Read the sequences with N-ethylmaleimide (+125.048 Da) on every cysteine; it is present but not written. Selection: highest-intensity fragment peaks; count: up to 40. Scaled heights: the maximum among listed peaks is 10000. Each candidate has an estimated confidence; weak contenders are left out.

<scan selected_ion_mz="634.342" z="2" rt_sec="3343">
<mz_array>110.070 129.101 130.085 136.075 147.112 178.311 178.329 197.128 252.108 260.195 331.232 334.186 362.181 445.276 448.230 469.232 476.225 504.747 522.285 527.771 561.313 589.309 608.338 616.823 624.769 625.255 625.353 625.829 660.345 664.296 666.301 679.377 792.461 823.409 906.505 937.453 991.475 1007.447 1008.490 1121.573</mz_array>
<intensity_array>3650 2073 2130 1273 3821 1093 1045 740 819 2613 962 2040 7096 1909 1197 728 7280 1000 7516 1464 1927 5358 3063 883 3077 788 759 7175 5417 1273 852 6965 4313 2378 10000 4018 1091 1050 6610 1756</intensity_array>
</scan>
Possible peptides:
- [Gln->pyro-Glu]-QIHNLAYNALK 99%
Modifications: cyclisation to pyroglutamate on the N-terminus
Share of listed intensity explained: 89%
Backbone bonds with an ion: 9 of 10
Observed mass: 1266.669 Da
Assigned peaks:
y1+: 147.112
y2+: 260.195
y3+: 331.232
y4+: 445.276
y5+: 608.338
y6+: 679.377
y7+: 792.461
y8+: 906.505
y9++: 522.285
b3+: 362.181
b4+: 476.225
b5+: 589.309
b6+: 660.345
b7+: 823.409
b8+: 937.453
b8++: 469.232
b9+: 1008.490
b9++: 504.747
b10+: 1121.573
y1-H2O+: 129.101
y1-NH3+: 130.085
a2+: 197.128
a3+: 334.186
a4+: 448.230
a5+: 561.313
precursor-NH3++: 625.829
int(HN): 252.108
Imm-H: 110.070
Imm-Y: 136.075

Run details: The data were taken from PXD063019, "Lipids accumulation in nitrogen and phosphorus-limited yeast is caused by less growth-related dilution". The study's record names Yarrowia lipolytica and Rhodotorula toruloides. Digested with trypsin. The fragmentation method was HCD.